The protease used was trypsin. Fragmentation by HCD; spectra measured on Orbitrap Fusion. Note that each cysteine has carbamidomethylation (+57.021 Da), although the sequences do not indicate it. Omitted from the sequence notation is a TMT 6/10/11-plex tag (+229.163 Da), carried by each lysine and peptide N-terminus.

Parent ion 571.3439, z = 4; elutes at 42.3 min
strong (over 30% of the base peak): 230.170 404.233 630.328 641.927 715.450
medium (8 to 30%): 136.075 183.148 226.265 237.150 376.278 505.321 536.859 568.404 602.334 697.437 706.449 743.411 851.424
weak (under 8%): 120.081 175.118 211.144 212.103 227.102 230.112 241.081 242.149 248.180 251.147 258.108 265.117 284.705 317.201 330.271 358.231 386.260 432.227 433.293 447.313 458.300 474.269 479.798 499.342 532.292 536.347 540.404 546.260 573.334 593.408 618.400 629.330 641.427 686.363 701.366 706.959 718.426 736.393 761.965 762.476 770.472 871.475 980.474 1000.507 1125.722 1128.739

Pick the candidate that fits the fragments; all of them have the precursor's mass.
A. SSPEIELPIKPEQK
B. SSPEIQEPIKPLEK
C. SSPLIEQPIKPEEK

B, namely SSPEIQEPIKPLEK. Matches among the b and y ions: 6 for A, 16 for B and 4 for C.

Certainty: firm
Interpreted peaks: y1 +K (376.28); y2 +E (505.32); y3 +L (618.40); y4 +P (715.45); y4²⁺ (358.23); y5²⁺ +K (536.86); y6²⁺ +I (593.41); y7²⁺ +P (641.93); y8²⁺ +E (706.45); y9²⁺ +Q (770.47); b1 +S (317.20); b2 +S (404.23); b4 +PE (630.33); b5 +I (743.41); b6 +Q (871.48); b7 +E (1000.51); y4-H2O (697.44); y9-NH3²⁺ (761.97); a4 (602.33); int PI-CO (183.15); int PI (211.14); int PE (227.10); int QE-CO (230.11); int IQ (242.15); int QE (258.11); int PIK (568.40); cleaved tag (230.17)